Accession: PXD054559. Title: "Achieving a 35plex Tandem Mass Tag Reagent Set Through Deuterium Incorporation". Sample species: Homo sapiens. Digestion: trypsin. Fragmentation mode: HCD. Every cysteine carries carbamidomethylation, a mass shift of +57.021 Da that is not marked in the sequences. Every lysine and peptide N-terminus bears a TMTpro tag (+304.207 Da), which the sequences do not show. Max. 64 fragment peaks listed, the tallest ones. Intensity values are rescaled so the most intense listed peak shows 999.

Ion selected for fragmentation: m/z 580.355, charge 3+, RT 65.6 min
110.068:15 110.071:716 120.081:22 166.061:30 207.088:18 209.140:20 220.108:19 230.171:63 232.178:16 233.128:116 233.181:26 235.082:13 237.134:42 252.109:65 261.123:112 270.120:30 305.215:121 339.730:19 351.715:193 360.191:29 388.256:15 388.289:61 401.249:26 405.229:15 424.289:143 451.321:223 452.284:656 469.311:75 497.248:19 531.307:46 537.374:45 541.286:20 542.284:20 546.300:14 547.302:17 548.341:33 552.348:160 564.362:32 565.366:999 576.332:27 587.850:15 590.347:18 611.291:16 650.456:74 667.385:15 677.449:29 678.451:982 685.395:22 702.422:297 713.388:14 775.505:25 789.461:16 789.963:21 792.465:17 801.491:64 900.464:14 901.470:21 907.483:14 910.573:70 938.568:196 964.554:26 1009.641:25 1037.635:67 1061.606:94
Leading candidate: FLLPYVHNK [0.99]
Modifications: only the fixed ones; Molecular formula: C72[13C]14H133N15[15N]4O18; Calculated mass: 1738.0427 Da; Share of listed intensity explained: 86%; Backbone bonds with an ion: 8 of 8; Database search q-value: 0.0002; Protein: Protein prenyltransferase alpha subunit repeat-containing protein 1 (PTAR1, Q7Z6K3); Protein's organism: Homo sapiens
Assigned peaks: 565.366 is b2, 678.451 is b3, 110.071 is immonium H, 452.284 is b1, 702.422 is y3, 451.321 is y1, 938.568 is b5, 351.715 is y3++, 424.289 is a1, 305.215 is whole tag, 233.128 is internal-PY-CO, 261.123 is internal-PY, 1061.606 is y6, 650.456 is a3, 910.573 is a5, 1037.635 is b6, 252.109 is internal-HN, 801.491 is y4, 531.307 is y6++, 537.374 is a2, 237.134 is internal-VH, 548.341 is y2-NH3, 360.191 is internal-PYV, 964.554 is y5, 401.249 is y4++, 775.505 is b4, 1009.641 is a6, 120.081 is immonium F, 685.395 is y3-NH3, 209.140 is internal-VH-CO, 497.248 is internal-PYVH, 611.291 is internal-PYVHN, 587.850 is b7++